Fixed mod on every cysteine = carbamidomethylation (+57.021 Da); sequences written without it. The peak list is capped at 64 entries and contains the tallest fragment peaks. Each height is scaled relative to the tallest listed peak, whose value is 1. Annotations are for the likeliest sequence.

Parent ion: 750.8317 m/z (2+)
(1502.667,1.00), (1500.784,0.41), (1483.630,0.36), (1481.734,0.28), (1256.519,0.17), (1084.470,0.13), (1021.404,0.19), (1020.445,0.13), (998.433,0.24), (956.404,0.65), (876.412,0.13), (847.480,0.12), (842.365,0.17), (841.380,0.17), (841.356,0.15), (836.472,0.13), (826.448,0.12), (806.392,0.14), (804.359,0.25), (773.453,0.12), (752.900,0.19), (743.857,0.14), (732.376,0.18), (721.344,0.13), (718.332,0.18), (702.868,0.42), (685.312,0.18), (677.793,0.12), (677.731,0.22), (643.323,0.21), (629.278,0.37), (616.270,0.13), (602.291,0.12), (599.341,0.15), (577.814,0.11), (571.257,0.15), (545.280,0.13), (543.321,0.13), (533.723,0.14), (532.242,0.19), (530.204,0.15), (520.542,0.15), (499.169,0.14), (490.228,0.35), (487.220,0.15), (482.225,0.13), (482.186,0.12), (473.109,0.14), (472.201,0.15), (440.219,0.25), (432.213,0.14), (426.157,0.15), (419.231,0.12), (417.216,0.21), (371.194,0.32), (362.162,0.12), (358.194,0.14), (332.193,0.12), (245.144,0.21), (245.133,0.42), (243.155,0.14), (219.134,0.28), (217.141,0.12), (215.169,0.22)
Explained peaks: 490.228: y4+, 841.380: y7+, 956.404: y8+, 1084.470: y9+, 1256.519: y11+, 685.312: y12++, 245.133: b2+, 417.216: b4+, 545.280: b5+, 533.723: y9-H2O++, 217.141: a2+
Suggested sequence: MLTAQDTSYDEAR
Certainty: confident, 99%
PTMs: none | Elemental formula: C61H97N17O25S | Calculated mass: 1499.6562 Da | Precursor error: -4.9 ppm | Explained intensity: 20% | Cleavages seen: 6 of 12 | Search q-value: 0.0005 | Precursor neutral mass: 1499.649 Da

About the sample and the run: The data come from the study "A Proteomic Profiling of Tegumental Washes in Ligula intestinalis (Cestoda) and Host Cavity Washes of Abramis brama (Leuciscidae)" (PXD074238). Sample details: extract: PBS wash with protease inhibitors. enzyme=trypsin. MS/MS acquired on timsTOF Pro.